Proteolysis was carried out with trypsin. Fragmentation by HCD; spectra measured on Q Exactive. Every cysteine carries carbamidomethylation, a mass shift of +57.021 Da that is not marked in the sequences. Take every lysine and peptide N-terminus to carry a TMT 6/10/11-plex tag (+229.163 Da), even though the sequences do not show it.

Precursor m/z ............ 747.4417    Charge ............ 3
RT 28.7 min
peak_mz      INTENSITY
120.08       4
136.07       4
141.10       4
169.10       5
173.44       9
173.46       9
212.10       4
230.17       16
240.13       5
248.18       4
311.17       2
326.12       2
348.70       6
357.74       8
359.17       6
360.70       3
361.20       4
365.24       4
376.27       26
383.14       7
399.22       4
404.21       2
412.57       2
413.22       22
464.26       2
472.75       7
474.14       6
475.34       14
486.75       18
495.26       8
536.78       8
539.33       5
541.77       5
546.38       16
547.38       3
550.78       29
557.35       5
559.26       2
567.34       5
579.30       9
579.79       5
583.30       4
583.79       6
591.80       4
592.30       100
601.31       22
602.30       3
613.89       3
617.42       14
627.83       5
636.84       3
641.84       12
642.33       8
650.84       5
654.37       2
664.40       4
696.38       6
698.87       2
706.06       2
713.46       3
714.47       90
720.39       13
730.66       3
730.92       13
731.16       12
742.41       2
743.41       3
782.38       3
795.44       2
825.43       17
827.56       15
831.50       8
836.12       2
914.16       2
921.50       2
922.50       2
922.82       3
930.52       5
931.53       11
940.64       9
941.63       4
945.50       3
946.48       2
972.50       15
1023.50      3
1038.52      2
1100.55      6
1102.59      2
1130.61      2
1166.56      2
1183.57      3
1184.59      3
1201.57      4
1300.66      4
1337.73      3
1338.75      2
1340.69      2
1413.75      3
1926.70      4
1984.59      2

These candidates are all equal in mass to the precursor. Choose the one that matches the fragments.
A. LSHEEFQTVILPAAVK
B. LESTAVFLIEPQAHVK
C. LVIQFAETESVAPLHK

The peptide is LSHEEFQTVILPAAVK (A).

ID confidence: almost certain, 99%
Ions assigned: 120.08 = imm(F); 141.10 = internal-PA-CO; 169.10 = internal-PA; 230.17 = whole tag; 240.13 = internal-PAA; 348.70 = b_4++; 357.74 = y_5++; 376.27 = y_1; 404.21 = b_5-H2O++; 413.22 = b_5++; 475.34 = y_2; 486.75 = b_6++; 541.77 = b_7-H2O++; 546.38 = y_3; 550.78 = b_7++; 567.34 = b_3; 592.30 = b_8-H2O++; 601.31 = b_8++; 617.42 = y_4; 641.84 = b_9-H2O++; 642.33 = b_9-NH3++; 650.84 = b_9++; 696.38 = b_4; 698.87 = b_10-NH3++; 714.47 = y_5; 825.43 = b_5; 827.56 = y_6; 940.64 = y_7; 972.50 = b_6; 1100.55 = b_7; 1183.57 = b_8-H2O; 1184.59 = b_8-NH3; 1300.66 = b_9; 1413.75 = b_10